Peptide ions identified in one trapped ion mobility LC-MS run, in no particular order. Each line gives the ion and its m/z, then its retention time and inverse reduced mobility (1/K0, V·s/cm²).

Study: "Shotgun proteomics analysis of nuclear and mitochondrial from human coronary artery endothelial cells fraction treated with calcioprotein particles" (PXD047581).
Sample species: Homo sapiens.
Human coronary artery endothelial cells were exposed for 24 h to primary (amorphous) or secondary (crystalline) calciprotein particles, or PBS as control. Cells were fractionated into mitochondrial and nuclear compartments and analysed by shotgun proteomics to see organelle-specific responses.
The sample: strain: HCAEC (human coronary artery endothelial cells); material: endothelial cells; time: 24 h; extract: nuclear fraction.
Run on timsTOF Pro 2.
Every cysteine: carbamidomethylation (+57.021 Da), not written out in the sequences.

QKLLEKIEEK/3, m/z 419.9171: 11.8 min, 1/K0 0.747
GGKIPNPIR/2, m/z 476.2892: 11.9 min, 1/K0 0.811
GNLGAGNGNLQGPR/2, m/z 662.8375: 12.6 min, 1/K0 0.927
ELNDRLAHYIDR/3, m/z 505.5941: 20.5 min, 1/K0 0.800
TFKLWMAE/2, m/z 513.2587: 37.6 min, 1/K0 0.827
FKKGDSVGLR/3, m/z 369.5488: 8.3 min, 1/K0 0.739
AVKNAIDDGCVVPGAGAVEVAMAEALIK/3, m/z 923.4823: 50.5 min, 1/K0 1.238
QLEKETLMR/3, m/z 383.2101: 11.7 min, 1/K0 0.732
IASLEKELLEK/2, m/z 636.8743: 24.9 min, 1/K0 0.927
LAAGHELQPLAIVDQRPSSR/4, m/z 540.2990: 28.0 min, 1/K0 0.840
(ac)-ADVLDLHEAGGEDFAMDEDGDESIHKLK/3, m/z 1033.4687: 39.3 min, 1/K0 1.105
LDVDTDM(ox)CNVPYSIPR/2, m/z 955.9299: 32.1 min, 1/K0 1.123
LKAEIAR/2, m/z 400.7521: 8.6 min, 1/K0 0.763
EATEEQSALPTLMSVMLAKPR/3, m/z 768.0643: 47.3 min, 1/K0 1.028
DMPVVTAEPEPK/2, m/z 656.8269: 23.4 min, 1/K0 0.917
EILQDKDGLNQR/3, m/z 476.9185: 13.3 min, 1/K0 0.757
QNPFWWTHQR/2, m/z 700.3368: 26.5 min, 1/K0 0.967
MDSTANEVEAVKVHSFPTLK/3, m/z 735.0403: 29.1 min, 1/K0 0.961
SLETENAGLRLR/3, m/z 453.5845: 18.3 min, 1/K0 0.783
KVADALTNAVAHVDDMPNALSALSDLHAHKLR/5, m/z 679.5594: 44.0 min, 1/K0 0.953
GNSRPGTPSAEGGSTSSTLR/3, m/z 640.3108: 9.6 min, 1/K0 0.845
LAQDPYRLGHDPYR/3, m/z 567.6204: 16.0 min, 1/K0 0.847
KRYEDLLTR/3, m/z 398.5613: 12.4 min, 1/K0 0.739
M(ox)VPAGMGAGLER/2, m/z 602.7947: 18.6 min, 1/K0 0.892
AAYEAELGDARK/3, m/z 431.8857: 11.7 min, 1/K0 0.768
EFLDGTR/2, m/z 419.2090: 15.3 min, 1/K0 0.760
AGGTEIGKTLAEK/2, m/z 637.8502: 11.6 min, 1/K0 0.964
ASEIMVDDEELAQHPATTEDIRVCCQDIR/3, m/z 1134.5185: 32.6 min, 1/K0 1.156
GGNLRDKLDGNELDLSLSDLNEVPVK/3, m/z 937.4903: 41.9 min, 1/K0 1.007
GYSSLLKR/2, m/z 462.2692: 12.6 min, 1/K0 0.822
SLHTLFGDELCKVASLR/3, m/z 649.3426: 40.9 min, 1/K0 0.912
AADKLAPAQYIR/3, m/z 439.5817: 18.7 min, 1/K0 0.773
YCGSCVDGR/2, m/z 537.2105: 8.2 min, 1/K0 0.834
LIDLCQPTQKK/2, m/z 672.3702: 15.9 min, 1/K0 0.966
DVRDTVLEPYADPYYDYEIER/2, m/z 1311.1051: 42.1 min, 1/K0 1.307
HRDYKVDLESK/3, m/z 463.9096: 8.7 min, 1/K0 0.763
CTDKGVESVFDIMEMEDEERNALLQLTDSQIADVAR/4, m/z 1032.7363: 52.4 min, 1/K0 1.004
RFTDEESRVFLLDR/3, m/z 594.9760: 28.5 min, 1/K0 0.906
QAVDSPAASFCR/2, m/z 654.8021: 17.7 min, 1/K0 0.908
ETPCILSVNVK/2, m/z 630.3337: 29.7 min, 1/K0 0.929
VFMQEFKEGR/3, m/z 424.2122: 18.0 min, 1/K0 0.770
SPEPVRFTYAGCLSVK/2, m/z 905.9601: 29.5 min, 1/K0 1.115
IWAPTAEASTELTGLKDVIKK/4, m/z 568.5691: 39.9 min, 1/K0 0.846
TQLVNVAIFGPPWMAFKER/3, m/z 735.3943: 50.4 min, 1/K0 0.884
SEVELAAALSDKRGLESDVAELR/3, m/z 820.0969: 37.1 min, 1/K0 1.067